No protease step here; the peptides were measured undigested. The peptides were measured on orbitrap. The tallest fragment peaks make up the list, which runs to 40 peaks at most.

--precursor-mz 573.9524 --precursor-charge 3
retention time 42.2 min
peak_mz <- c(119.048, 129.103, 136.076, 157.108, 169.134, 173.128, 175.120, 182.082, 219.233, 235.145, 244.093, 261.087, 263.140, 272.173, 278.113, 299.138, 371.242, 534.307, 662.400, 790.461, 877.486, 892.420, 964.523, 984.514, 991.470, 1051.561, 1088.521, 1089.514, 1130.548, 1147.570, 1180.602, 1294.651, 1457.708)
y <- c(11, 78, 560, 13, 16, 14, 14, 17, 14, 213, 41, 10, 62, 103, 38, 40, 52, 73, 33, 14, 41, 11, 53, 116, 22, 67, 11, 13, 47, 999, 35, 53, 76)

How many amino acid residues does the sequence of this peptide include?
Number of residues: 14.

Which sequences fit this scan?
VYYNESSSQKYVPR
ID confidence: 99%
Alternatives: none found

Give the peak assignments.
y1 +R: 175.120
y2 +P: 272.173
y3 +V: 371.242
y4 +Y: 534.307
y5 +K: 662.400
y6 +Q: 790.461
y7 +S: 877.486
y8 +S: 964.523
y9 +S: 1051.561
y10 +E: 1180.602
y11 +N: 1294.651
y12 +Y: 1457.708
b2 +VY: 263.140
y1-18: 157.108
a2: 235.145
internal NE: 244.093
internal YN: 278.113
immonium Y: 136.076

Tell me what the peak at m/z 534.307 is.
Ion: y4. m/z: 534.307. Corresponds to the last 4 residues (YVPR), charge 1+.

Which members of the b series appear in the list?
b2.

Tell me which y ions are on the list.
y1, y2, y3, y4, y5, y6, y7, y8, y9, y10, y11 and y12.